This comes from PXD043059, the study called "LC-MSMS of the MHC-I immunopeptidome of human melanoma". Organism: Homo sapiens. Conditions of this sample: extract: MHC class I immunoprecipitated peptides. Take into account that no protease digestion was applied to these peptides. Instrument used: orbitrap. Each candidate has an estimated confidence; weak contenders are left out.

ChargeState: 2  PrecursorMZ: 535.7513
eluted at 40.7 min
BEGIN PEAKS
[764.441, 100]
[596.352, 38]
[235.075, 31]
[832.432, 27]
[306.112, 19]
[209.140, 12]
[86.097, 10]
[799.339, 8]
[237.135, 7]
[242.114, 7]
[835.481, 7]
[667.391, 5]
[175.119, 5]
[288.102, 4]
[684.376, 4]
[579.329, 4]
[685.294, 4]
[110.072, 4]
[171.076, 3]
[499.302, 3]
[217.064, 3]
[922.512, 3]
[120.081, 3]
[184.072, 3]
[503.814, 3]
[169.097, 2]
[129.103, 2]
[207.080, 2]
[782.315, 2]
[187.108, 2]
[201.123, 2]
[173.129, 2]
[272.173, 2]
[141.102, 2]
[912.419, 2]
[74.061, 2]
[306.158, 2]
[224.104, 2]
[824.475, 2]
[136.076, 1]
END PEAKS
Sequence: GTINSYEMR
Probability: 75%
Alternative assignments: GTLNSYEMR (prob. 10%)
Precursor neutral mass: 1069.488 Da
Identified fragments, taking the likeliest candidate:
BEGIN PEAKS
[764.441, 100] [?]
[596.352, 38] [?]
[235.075, 31] [?]
[832.432, 27] [?]
[306.112, 19] [?]
[209.140, 12] [?]
[86.097, 10] [L/I immonium]
[799.339, 8] [y6]
[237.135, 7] [?]
[242.114, 7] [?]
[835.481, 7] [?]
[667.391, 5] [?]
[175.119, 5] [y1]
[288.102, 4] [?]
[684.376, 4] [?]
[579.329, 4] [?]
[685.294, 4] [y5]
[110.072, 4] [?]
[171.076, 3] [?]
[499.302, 3] [?]
[217.064, 3] [?]
[922.512, 3] [?]
[120.081, 3] [?]
[184.072, 3] [?]
[503.814, 3] [?]
[169.097, 2] [?]
[129.103, 2] [?]
[207.080, 2] [?]
[782.315, 2] [y6-NH3]
[187.108, 2] [?]
[201.123, 2] [?]
[173.129, 2] [?]
[272.173, 2] [?]
[141.102, 2] [?]
[912.419, 2] [y7]
[74.061, 2] [T immonium]
[306.158, 2] [y2]
[224.104, 2] [?]
[824.475, 2] [?]
[136.076, 1] [Y immonium]
END PEAKS